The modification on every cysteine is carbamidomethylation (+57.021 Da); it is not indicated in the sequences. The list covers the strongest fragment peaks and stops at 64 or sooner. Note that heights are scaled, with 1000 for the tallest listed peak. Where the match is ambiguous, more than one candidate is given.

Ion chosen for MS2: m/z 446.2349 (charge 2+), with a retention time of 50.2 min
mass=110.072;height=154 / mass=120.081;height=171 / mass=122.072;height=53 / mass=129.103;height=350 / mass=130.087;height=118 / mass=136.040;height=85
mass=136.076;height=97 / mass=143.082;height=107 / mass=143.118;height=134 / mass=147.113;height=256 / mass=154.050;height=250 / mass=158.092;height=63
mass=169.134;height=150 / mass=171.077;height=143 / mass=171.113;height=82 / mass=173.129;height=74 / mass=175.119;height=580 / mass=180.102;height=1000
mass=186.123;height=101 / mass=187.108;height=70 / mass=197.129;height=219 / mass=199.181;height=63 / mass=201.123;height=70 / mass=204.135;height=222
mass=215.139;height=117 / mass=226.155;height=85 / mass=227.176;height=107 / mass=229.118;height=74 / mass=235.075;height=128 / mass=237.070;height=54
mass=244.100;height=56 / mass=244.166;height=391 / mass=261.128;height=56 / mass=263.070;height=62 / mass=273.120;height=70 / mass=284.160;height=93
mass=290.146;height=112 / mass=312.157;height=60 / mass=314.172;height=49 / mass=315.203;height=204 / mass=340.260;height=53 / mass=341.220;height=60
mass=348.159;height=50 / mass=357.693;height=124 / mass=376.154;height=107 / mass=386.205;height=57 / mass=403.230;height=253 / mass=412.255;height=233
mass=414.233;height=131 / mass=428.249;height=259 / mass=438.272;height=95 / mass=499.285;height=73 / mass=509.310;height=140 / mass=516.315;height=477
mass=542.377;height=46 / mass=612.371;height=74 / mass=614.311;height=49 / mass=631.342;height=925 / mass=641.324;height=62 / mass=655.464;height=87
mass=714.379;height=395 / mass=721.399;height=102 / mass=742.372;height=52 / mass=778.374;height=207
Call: LM[+15.9949]DLLDR (firm, 99%)
Modified residues: oxidation on M2 | Mass error: +2.3 ppm | Intensity explained: 37% | Cleavages seen: 6 of 6 | From protein: Rap1 GTPase-GDP dissociation stimulator 1 (RAP1GDS1, P52306) | Residues: 362-368 | Neutral mass: 890.455 Da | Residues whose order the peaks leave open: none
Explained peaks:
mass=110.072;height=154 ? / mass=120.081;height=171 ? / mass=122.072;height=53 ? / mass=129.103;height=350 ? / mass=130.087;height=118 ? / mass=136.040;height=85 ?
mass=136.076;height=97 ? / mass=143.082;height=107 ? / mass=143.118;height=134 ? / mass=147.113;height=256 ? / mass=154.050;height=250 ? / mass=158.092;height=63 y1-NH3
mass=169.134;height=150 ? / mass=171.077;height=143 ? / mass=171.113;height=82 ? / mass=173.129;height=74 ? / mass=175.119;height=580 y1 / mass=180.102;height=1000 ?
mass=186.123;height=101 ? / mass=187.108;height=70 ? / mass=197.129;height=219 b2-CH4SO / mass=199.181;height=63 ? / mass=201.123;height=70 ? / mass=204.135;height=222 ?
mass=215.139;height=117 ? / mass=226.155;height=85 ? / mass=227.176;height=107 ? / mass=229.118;height=74 ? / mass=235.075;height=128 ? / mass=237.070;height=54 ?
mass=244.100;height=56 ? / mass=244.166;height=391 ? / mass=261.128;height=56 b2 / mass=263.070;height=62 ? / mass=273.120;height=70 y2-NH3 / mass=284.160;height=93 ?
mass=290.146;height=112 y2 / mass=312.157;height=60 b3-CH4SO / mass=314.172;height=49 ? / mass=315.203;height=204 ? / mass=340.260;height=53 ? / mass=341.220;height=60 ?
mass=348.159;height=50 a3 / mass=357.693;height=124 ? / mass=376.154;height=107 b3 / mass=386.205;height=57 y3-NH3 / mass=403.230;height=253 y3 / mass=412.255;height=233 ?
mass=414.233;height=131 prec-CH4SO 2+ / mass=428.249;height=259 ? / mass=438.272;height=95 ? / mass=499.285;height=73 y4-NH3 / mass=509.310;height=140 ? / mass=516.315;height=477 y4
mass=542.377;height=46 ? / mass=612.371;height=74 ? / mass=614.311;height=49 y5-NH3 / mass=631.342;height=925 y5 / mass=641.324;height=62 ? / mass=655.464;height=87 ?
mass=714.379;height=395 y6-CH4SO / mass=721.399;height=102 ? / mass=742.372;height=52 ? / mass=778.374;height=207 y6
Further peaks fit a co-eluting peptide: GKLEAIITPPPAK/3 at m/z 445.61, with y1 147.113, b2 186.123, y3 315.203, y4 412.255, b4 428.249, y5 509.310, b6 612.371

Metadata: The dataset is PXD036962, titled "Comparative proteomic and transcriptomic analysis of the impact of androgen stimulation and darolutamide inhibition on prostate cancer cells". This one is from Homo sapiens. Sample conditions: strain: VCaP; material: prostate cancer cell line. The sample was digested using trypsin. Mass spectrometer Q Exactive Plus, fragmentation HCD.